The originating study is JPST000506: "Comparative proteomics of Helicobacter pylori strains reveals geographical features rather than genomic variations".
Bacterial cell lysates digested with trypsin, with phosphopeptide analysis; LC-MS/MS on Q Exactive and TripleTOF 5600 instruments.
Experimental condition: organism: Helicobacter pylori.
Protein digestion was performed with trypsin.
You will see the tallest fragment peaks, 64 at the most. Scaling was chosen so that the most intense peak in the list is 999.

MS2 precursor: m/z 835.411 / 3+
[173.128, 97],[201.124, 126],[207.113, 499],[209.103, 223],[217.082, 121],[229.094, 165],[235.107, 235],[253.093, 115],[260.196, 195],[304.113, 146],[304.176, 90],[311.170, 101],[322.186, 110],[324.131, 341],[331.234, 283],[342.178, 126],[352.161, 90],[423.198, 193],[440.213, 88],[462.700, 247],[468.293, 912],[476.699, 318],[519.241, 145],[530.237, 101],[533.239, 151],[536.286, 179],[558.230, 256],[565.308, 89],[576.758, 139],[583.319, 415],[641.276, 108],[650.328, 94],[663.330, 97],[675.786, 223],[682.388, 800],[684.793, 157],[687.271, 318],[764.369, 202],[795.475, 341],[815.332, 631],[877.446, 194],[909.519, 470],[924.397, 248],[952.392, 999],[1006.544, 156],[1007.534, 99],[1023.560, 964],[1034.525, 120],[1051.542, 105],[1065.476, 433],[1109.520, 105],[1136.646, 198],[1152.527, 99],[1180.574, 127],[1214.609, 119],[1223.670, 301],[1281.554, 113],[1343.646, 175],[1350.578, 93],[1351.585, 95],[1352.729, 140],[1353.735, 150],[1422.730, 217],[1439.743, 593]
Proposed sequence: (cam)-AYEHEQHISESINNIVDHAIK 40% / AYEH(cam)EQHISESINNIVDHAIK 25% / AYE(cam)HEQHISESINNIVDHAIK 10% / something else 25%
Neutral mass: 2503.211 Da
Fragment ions, taking the likeliest candidate: 952.392: b7, 1023.560: y9, 468.293: y4, 682.388: y6, 815.332: b6, 1439.743: y13, 909.519: y8, 1065.476: b8, 583.319: y5, 324.131: int DHA, 795.475: y7, 476.699: b7(2+), 687.271: b5, 1223.670: y11, 331.234: y3, 558.230: b4, 924.397: a7, 675.786: b11-18(2+), 209.103: int HA, 1422.730: y13-17, 1136.646: y10, 260.196: y2, 423.198: int VDHA, 229.094: int NN, 684.793: b11(2+), 1006.544: y9-17, 533.239: b8(2+), 1353.735: y12 M+1, 304.113: int SES, 1352.729: y12, 576.758: b9(2+), 342.178: int INN, 201.124: int IS, 217.082: int SE, 253.093: int DH, 1281.554: b10, 322.186: int HAI, 641.276: b10(2+), 530.237: a4, 1007.534: y9-17 M+1, 173.128: int IS-28, 1351.585: b11-18 M+1, 1350.578: b11-18, 352.161: int VDH, 565.308: y5-18